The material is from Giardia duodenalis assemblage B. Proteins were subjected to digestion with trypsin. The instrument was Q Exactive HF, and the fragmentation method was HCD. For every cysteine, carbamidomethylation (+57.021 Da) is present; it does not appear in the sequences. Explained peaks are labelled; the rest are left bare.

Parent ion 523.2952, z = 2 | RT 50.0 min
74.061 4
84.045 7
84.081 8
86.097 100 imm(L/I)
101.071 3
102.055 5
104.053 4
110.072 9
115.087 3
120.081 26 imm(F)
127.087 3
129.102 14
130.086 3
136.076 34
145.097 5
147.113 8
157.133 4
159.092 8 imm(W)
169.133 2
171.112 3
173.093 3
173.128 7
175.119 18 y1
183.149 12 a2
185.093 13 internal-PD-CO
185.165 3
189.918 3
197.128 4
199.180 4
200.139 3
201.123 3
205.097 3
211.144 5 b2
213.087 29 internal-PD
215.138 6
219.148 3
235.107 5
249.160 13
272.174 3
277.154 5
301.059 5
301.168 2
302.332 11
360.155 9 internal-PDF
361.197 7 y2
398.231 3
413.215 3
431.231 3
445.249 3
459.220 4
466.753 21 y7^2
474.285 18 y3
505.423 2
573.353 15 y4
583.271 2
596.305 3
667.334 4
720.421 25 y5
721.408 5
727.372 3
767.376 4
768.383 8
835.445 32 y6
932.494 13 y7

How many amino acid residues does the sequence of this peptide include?
Number of residues: 8.

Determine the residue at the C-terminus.
Arginine (R).

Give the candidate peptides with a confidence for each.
{"LPDFVLWR": 0.99}

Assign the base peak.
Assignment for m/z 86.097: imm(L/I), i.e. the immonium ion of leucine or isoleucine.

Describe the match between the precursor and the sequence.
From the calculated m/z, 523.2951, an error of +0.2 ppm follows.

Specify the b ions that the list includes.
b2.

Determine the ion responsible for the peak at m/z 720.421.
The ion y5 accounts for m/z 720.421: the last 5 residues (FVLWR), charge 1+.